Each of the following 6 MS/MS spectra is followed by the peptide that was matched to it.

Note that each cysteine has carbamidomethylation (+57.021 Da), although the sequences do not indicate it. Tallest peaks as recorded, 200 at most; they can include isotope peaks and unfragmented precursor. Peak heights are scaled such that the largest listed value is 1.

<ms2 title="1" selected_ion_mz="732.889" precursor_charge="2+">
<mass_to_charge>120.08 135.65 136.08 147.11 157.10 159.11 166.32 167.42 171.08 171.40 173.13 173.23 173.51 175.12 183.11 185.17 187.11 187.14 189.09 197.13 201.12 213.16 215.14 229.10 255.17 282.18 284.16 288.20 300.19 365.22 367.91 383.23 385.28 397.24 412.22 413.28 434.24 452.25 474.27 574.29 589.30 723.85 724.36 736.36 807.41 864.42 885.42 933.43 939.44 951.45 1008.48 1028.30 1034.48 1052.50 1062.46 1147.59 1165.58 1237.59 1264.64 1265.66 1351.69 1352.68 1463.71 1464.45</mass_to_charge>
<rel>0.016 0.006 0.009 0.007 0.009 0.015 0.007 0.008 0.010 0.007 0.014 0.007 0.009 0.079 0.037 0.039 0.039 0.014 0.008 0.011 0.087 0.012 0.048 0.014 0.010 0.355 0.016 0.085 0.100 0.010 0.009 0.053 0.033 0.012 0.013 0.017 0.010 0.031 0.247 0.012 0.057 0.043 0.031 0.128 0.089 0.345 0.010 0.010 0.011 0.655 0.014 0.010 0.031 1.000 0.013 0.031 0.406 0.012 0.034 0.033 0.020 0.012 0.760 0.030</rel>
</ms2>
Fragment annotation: Imm-F = 120.08, internal SV-CO = 159.11, internal TS-H2O = 171.08, a_2 = 173.13, y_1 = 175.12, b_2-H2O = 183.11, internal VL-CO = 185.17, internal SV = 187.11, internal LT-CO = 187.14, internal TS = 189.09, internal LT-H2O = 197.13, b_2 = 201.12, internal VL = 213.16, internal LT = 215.14, b_3-H2O = 282.18, y_2 = 288.20, b_3 = 300.19, a_4 = 385.28, b_4 = 413.28, y_4 = 474.27, y_11-H2O++ = 574.29, y_5 = 589.30, y_6 = 736.36, y_7 = 807.41, y_8 = 864.42, y_9-H2O = 933.43, y_9 = 951.45, y_10-H2O = 1034.48, y_10 = 1052.50, y_11-H2O = 1147.59, y_11 = 1165.58, y_12 = 1264.64, y_13 = 1351.69
Ranking:
  LSVLTSGAFDGEIR [almost certain, 99%]
Intensity explained: 77%; Cleavages seen: 12 of 13; Protein: DDB1- and CUL4-associated factor 13 (LOC113497367, A0A7E5VWP5); Measured neutral mass: 1463.763 Da

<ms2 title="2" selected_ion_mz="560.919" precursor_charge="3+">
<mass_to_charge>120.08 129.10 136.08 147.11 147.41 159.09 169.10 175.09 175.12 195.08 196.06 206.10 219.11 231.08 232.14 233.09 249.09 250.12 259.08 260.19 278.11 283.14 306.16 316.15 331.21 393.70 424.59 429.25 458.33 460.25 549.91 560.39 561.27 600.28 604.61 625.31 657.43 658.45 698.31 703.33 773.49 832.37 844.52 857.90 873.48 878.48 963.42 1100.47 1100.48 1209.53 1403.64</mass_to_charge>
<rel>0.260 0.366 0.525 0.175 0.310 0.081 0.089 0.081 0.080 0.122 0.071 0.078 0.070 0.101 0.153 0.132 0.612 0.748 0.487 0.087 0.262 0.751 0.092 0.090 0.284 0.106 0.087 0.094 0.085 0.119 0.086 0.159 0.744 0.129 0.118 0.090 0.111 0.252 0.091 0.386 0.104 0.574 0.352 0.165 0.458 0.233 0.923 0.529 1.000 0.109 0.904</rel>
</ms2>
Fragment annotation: Imm-F = 120.08, Imm-Y = 136.08, y_1 = 175.12, y_2 = 232.14, a_2 = 250.12, b_2 = 278.11, y_3 = 331.21, y_4 = 460.25, y_10++ = 600.28, y_6 = 703.33, y_7 = 832.37, y_8 = 963.42, y_9 = 1100.48, y_12 = 1403.64
Ranking:
  NYGFVHMENEEVGR [almost certain, 99%]
Intensity explained: 45%; Cleavages seen: 10 of 13; Protein: RNA-binding protein lark isoform X1 (LOC113503671, A0A7E5WLF9); Measured neutral mass: 1679.735 Da

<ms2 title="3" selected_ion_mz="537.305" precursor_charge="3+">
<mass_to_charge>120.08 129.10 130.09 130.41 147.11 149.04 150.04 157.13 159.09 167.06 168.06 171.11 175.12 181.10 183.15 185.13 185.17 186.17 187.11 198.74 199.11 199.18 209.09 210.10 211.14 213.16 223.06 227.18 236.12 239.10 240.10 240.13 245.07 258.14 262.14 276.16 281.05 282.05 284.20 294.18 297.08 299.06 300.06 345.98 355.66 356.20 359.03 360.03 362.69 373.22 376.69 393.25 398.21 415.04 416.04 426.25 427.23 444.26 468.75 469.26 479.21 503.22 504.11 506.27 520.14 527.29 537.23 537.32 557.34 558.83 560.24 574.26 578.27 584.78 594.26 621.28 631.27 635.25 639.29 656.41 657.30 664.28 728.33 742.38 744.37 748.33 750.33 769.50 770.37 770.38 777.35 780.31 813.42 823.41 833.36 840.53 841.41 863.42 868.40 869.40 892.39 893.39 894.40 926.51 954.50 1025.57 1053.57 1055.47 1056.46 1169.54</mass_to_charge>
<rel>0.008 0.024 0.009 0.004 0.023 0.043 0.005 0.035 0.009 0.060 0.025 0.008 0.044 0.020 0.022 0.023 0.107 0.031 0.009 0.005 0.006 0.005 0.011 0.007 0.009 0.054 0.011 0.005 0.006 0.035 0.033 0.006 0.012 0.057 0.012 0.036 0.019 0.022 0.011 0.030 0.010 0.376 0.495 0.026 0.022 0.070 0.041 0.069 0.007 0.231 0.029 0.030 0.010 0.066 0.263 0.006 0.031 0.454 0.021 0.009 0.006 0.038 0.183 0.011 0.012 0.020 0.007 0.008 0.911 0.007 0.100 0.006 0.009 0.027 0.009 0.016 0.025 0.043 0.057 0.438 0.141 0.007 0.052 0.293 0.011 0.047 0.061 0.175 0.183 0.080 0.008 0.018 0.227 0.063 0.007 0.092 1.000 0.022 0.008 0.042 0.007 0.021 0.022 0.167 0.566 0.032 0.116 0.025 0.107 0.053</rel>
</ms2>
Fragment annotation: internal IA-CO = 157.13, internal PT-CO = 171.11, y_1 = 175.12, internal PT-H2O = 181.10, internal PI-CO = 183.15, internal IA = 185.13, internal LV-CO = 185.17, internal LV-CO isotope = 186.17, y_3++ = 187.11, internal PT = 199.11, internal PI = 211.14, internal LV = 213.16, internal ALV = 284.20, y_3-NH3 = 356.20, y_3 = 373.22, b_8-H2O++ = 376.69, y_4-H2O = 426.25, y_4-NH3 = 427.23, y_4 = 444.26, b_10-H2O++ = 468.75, b_5 = 503.22, b_11++ = 527.29, y_5 = 557.34, b_6 = 560.24, b_7-H2O = 639.29, y_6 = 656.41, b_7 = 657.30, a_8 = 742.38, y_7 = 769.50, b_8 = 770.38, a_9 = 813.42, b_9-H2O = 823.41, y_8 = 840.53, b_9 = 841.41, a_10 = 926.51, b_10 = 954.50, a_11 = 1025.57, b_11 = 1053.57
Ranking:
  SSRGDGPIALVLAPTR [almost certain, 99%]
Intensity explained: 66%; Cleavages seen: 10 of 15; Measured neutral mass: 1608.893 Da

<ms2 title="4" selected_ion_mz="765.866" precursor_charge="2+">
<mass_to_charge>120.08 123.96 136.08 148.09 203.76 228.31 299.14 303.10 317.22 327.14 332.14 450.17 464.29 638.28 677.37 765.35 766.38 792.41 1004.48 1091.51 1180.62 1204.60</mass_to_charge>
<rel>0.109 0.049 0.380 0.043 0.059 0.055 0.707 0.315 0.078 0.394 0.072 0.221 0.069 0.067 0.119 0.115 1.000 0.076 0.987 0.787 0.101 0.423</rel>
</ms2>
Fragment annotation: Imm-F = 120.08, Imm-Y = 136.08, a_2 = 299.14, b_2 = 327.14, y_5 = 677.37, y_6 = 792.41, y_8 = 1004.48, y_9 = 1091.51, y_10 = 1204.60
Ranking:
  YYISPDDLFNQR [highly likely, 90%]
Intensity explained: 64%; Cleavages seen: 5 of 11; Protein: Uncharacterized protein LOC113508495 (LOC113508495, A0A7E5X3Z4); Measured neutral mass: 1529.717 Da

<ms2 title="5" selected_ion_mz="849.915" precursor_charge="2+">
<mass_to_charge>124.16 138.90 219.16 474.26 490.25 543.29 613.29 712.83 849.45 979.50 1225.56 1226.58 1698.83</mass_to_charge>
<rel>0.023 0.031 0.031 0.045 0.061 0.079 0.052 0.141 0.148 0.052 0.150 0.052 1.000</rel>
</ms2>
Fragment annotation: y_4 = 474.26, b_9++ = 490.25, b_5 = 543.29, b_11++ = 613.29, b_13++ = 712.83, b_9 = 979.50, b_11 = 1225.56, precursor = 1698.83
Ranking:
  RLSADIGHEMDQAQK [highly likely, 90%]
Intensity explained: 85%; Cleavages seen: 4 of 14; Protein: Transmembrane GTPase Marf (LOC113504448, A0A7E5WP95); Measured neutral mass: 1697.815 Da

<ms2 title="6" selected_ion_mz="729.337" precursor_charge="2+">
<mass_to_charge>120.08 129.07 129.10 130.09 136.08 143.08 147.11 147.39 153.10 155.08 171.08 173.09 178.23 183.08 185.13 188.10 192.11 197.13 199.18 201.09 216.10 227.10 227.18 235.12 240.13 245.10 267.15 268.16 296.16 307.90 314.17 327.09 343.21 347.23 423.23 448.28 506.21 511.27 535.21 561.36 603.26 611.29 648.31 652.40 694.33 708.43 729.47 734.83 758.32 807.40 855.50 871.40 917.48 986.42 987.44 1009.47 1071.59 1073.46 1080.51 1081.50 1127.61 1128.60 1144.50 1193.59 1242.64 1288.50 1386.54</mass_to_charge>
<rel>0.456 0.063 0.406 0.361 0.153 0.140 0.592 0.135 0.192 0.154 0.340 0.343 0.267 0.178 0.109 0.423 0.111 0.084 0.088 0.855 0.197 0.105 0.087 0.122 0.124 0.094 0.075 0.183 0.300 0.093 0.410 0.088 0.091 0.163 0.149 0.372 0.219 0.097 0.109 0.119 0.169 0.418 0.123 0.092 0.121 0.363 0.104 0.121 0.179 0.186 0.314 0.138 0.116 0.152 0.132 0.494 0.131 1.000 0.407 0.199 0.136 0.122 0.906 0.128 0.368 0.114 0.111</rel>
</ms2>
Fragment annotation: Imm-F = 120.08, y_1-H2O = 129.10, y_1-NH3 = 130.09, y_1 = 147.11, a_2 = 173.09, b_2-H2O = 183.08, internal AL = 185.13, b_2 = 201.09, b_3-H2O = 296.16, b_3 = 314.17, y_3 = 423.23, y_5 = 611.29, y_6 = 758.32, y_7 = 871.40, y_8 = 986.42, y_9-CH4SO = 1009.47, y_9 = 1073.46, y_10-CH4SO = 1080.51, y_10 = 1144.50, y_11-CH4SO = 1193.59
Ranking:
  EALASDLM[+15.9949]GMFEK [almost certain, 98%]
Intensity explained: 52%; Cleavages seen: 9 of 12; Measured neutral mass: 1456.659 Da

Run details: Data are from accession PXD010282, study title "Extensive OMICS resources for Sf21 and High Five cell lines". The study covers Spodoptera frugiperda and Trichoplusia ni. Digestion enzyme: trypsin. Peaks come from MaxQuant's processed lists, in which most multiply charged fragments are given as 1+.